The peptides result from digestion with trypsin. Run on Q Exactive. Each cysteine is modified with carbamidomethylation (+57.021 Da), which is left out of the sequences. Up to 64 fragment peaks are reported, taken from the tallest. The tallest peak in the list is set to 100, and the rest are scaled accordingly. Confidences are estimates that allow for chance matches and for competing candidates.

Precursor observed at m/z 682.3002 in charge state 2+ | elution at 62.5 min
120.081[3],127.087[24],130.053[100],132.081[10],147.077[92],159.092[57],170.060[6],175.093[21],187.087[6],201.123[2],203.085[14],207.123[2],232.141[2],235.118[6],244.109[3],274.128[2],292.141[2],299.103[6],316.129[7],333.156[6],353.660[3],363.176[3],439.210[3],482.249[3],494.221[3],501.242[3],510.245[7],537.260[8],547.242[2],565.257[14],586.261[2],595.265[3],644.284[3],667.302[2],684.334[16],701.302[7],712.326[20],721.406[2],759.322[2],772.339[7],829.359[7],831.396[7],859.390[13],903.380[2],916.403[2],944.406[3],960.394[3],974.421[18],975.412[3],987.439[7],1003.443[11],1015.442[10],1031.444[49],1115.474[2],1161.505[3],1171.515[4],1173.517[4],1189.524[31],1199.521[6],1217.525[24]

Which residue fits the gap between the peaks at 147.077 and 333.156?
Measured gap 186.079 versus residue mass 186.079: a match to tryptophan (W).

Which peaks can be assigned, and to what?
y1	147.077
immonium W	159.092
b10	1031.444
a11	1189.524
b11	1217.525
a2	175.093
b7	712.326
b9	974.421
a7	684.334
b2	203.085
b6	565.257
b8	859.390
a10	1003.443
y8-H2O	1015.442
a6	537.260
internal PHFFDG	701.302
y2-NH3	316.129
a8	831.396
b11-H2O	1199.521
internal PH	235.118
y2	333.156
internal PHFFD	644.284
internal GW	244.109
internal AGPH	363.176
immonium F	120.081
y10	1161.505
internal GPHF	439.210
b6-H2O(2+)	274.128
b6-H2O	547.242
internal GPH	292.141
internal PH-CO	207.123

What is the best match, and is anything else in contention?
AMAGPHFFDGWQ - 0.99

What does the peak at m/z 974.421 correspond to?
The signal at m/z 974.421 is annotated b9: the first 9 residues (AMAGPHFFD), charge 1+.

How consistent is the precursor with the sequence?
The m/z calculates to 682.2980, so the error is +3.2 ppm.

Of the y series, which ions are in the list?
y1, y2 and y10.